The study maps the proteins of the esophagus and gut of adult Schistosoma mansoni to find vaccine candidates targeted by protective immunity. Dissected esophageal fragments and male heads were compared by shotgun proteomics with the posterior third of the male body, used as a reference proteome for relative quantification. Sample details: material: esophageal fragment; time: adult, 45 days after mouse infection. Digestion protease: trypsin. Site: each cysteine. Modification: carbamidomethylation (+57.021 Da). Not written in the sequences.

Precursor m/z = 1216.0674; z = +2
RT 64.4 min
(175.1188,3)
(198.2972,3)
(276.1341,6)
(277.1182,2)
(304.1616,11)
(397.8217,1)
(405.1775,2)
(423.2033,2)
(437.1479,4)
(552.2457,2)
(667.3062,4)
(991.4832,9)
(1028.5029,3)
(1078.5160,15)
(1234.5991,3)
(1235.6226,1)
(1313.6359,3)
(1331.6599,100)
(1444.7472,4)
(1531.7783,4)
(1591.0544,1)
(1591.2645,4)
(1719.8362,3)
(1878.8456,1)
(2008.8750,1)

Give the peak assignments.
y1+ +R: 175.1188
y2+ +E: 304.1616
y5+ +TFD: 667.3062
y8+ +PQV: 991.4832
y9+ +S: 1078.5160
y11+ +GV: 1234.5991
y12+ +P: 1331.6599
y13+ +I: 1444.7472
y14+ +S: 1531.7783
b2+ +FQ: 276.1341
b3+ +F: 423.2033
b4+ +E: 552.2457
FE internal: 277.1182
QFE internal: 405.1775
FEC internal: 437.1479

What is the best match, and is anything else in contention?
FQFECSTSIPGVSPQVTFDER
Est. probability: 99%

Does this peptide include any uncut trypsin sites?
None were missed.

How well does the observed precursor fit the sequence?
Error +1.7 ppm vs. calculated m/z 1216.0654.

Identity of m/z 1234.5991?
At m/z 1234.5991 the ion is y11+, which denotes the last 11 residues (GVSPQVTFDER), charge 1+.